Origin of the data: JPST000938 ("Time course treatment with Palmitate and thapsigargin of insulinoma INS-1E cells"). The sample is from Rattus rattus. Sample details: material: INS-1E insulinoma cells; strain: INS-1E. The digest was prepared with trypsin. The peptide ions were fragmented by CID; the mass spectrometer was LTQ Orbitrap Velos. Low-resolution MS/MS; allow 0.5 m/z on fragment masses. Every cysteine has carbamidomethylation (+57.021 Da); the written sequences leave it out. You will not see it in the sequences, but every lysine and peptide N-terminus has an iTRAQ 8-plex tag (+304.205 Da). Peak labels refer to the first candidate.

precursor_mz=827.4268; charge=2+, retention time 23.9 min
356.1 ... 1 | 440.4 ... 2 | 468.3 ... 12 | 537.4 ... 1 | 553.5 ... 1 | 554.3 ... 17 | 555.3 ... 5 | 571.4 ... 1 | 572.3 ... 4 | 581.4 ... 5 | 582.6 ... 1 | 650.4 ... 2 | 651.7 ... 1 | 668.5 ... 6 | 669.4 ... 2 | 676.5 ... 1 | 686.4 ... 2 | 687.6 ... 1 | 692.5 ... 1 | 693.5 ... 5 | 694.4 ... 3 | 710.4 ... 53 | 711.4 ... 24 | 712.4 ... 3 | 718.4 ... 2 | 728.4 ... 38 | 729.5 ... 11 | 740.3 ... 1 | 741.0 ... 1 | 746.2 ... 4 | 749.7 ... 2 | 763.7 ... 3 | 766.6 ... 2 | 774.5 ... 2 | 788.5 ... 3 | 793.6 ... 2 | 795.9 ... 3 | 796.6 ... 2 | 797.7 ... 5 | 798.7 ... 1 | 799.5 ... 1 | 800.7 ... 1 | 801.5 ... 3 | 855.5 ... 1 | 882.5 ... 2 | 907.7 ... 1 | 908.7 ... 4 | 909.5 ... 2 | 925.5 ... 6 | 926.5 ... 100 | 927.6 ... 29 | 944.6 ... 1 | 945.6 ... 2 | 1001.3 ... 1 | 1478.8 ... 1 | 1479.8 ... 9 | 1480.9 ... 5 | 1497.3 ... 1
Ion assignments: b1 = 468.3, b2 = 581.4, b2 isotope = 582.6, b3-NH3 = 693.5, b3-NH3 isotope = 694.4, b3 = 710.4, y6 = 728.4, y6 isotope = 729.5, b4-H2O = 793.6, b5 = 926.5, b5 isotope = 927.6, b10 = 1479.8, b10 isotope = 1480.9
Sequence: YIETDPANRDR
Estimated probability: 99%
Formula: C63[13C]7H112N21[15N]O24
Calculated mass: 1652.8425 Da
Precursor mass error: -2.1 ppm
Explained intensity: 67%
Cleavages seen: 5 of 10
Neutral mass: 1652.839 Da
Stretches of unproven order: T4-D5, P6-D10